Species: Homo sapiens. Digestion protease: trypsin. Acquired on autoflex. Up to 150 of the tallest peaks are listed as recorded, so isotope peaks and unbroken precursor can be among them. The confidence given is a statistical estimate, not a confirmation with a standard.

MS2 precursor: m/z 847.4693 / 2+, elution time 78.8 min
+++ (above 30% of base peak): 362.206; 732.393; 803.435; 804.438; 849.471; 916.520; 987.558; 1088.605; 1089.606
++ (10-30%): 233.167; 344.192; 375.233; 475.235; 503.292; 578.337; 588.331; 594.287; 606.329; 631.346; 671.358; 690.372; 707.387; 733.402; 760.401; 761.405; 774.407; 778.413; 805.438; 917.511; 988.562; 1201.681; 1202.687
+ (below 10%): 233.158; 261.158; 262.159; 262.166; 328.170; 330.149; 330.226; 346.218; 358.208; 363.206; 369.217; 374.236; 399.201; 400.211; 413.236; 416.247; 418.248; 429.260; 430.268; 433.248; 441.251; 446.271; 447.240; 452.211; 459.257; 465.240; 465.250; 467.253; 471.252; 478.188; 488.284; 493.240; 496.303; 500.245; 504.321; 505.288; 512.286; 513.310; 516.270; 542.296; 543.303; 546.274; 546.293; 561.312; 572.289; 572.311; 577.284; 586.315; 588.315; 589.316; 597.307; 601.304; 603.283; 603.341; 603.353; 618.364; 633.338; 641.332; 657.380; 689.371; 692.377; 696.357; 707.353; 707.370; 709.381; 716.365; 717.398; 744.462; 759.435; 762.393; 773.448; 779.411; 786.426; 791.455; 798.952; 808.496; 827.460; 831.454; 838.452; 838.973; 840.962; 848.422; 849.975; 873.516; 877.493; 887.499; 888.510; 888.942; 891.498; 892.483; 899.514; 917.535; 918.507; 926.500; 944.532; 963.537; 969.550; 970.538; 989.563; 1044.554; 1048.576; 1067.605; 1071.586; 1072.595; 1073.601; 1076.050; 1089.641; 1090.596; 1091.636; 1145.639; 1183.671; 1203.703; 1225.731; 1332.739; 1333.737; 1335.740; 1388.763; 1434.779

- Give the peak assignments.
  a2	233.167
b2	261.158
b3-H2O	344.192
y3-NH3	358.208
b3	362.206
b3 13C	363.206
y3	375.233
y4	446.271
a4	465.250
b4-H2O	475.235
b4	493.240
y5	503.292
a5	578.337
b5-H2O	588.315
b5	606.329
y6	631.346
b6-H2O	689.371
b6	707.387
y14^2	717.398
y7	732.393
y7 13C	733.402
b7-H2O	760.401
b7	778.413
b7 13C	779.411
y8	803.435
y8 13C	804.438
y8 13C2	805.438
prec-H2O^2	838.452
b8	891.498
y9	916.520
b9-H2O	944.532
y10-H2O	969.550
y10-NH3	970.538
y10	987.558
y10 13C	988.562
y10 13C2	989.563
y11-NH3	1071.586
y11-NH3 13C	1072.595
y11	1088.605
y11 13C	1089.606
y12-H2O	1183.671
y12	1201.681
y12 13C	1202.687
y13	1332.739
y13 13C	1333.737

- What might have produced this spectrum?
  FLTMLTAIATQGAISR (near certain, 99%)

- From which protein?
  Neuropilin-2 (NRP2, O60462), residues 335 to 350.

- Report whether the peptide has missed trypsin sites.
  No.